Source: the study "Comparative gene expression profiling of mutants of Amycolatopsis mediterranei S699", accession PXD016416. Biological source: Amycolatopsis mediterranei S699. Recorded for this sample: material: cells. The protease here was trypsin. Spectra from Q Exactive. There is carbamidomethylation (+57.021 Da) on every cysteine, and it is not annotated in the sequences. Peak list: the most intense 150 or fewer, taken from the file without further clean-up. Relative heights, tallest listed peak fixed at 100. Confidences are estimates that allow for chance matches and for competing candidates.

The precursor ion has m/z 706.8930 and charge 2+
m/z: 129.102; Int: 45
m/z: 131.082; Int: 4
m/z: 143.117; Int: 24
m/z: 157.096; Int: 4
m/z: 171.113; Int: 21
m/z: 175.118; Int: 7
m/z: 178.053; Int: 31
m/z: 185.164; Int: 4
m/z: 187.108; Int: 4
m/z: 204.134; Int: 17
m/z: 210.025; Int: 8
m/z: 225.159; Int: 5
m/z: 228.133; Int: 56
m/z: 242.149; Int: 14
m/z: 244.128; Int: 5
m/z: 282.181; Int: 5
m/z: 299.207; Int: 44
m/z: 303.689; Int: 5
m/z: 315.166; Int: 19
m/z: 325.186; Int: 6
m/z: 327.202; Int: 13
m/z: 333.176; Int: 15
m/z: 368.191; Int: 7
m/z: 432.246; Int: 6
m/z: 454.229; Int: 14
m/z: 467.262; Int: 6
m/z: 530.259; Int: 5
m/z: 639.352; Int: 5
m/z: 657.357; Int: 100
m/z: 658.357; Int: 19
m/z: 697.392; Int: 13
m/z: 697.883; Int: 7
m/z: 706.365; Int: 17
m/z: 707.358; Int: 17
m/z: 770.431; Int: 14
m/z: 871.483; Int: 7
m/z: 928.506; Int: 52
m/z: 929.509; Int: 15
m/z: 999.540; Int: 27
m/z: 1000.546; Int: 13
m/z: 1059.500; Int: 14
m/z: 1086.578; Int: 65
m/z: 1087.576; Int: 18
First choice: GLGVSAGTLPQVEGK, probability 99%
Molecular formula: C61H105N17O21
Theoretical neutral mass: 1411.7671 Da
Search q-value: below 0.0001
Source protein: Fused isobutyryl-CoA mutase (icmF, A0A9R0NUS2)
Location: 403-417
Protein's organism: Amycolatopsis mediterranei
Measured neutral mass: 1411.771 Da
Ions assigned: 129.102 y1-H2O, 143.117 a2, 157.096 int(GV), 171.113 b2, 187.108 y2-NH3, 204.134 y2, 228.133 b3, 244.128 int(GVS), 299.207 a4, 315.166 y3-H2O, 325.186 int(PQV), 327.202 b4, 333.176 y3, 432.246 y4, 454.229 int(PQVE), 467.262 b6-H2O, 639.352 y6-H2O, 657.357 y6, 658.357 y6 13C, 697.883 parent-H2O++, 770.431 y7, 871.483 y8, 928.506 y9, 929.509 y9 13C, 999.540 y10, 1000.546 y10 13C, 1086.578 y11, 1087.576 y11 13C